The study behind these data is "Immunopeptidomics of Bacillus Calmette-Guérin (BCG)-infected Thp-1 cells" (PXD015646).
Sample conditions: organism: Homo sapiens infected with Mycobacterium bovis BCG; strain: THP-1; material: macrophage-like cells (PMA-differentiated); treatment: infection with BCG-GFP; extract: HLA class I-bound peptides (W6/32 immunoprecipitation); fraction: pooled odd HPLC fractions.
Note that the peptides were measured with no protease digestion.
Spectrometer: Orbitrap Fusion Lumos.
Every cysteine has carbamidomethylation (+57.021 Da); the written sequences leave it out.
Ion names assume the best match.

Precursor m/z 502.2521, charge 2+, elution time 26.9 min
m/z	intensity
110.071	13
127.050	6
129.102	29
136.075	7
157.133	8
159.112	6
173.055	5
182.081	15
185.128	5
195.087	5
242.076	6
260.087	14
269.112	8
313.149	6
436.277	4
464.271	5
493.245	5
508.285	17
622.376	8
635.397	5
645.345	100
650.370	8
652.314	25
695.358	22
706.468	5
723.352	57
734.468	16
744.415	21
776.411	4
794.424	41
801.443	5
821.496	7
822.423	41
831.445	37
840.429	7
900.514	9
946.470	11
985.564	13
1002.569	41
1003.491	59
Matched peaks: immonium H at 110.071, immonium Y at 136.075, b2 at 173.055, y1 at 182.081, b3-H2O at 242.076, b3 at 260.087, VHRA internal at 464.271, precursor-H2O(2+) at 493.245, y4 at 508.285, y5 at 645.345, b6 at 652.314, a7 at 695.358, b7 at 723.352, y6 at 744.415, a8 at 794.424, b8 at 822.423, y7 at 831.445, y8 at 946.470, precursor at 1003.491
Candidates, best first: {"GDSVHRAVY": "99%"}
Mods: none; Monoisotopic mass: 1002.4883 Da; Precursor error: +1.3 ppm; Intensity explained: 71%; Source protein: PC-esterase domain-containing protein 1B (PCED1B, Q96HM7); Location: 22-30; Measured neutral mass: 1002.490 Da; Stretches of unproven order: none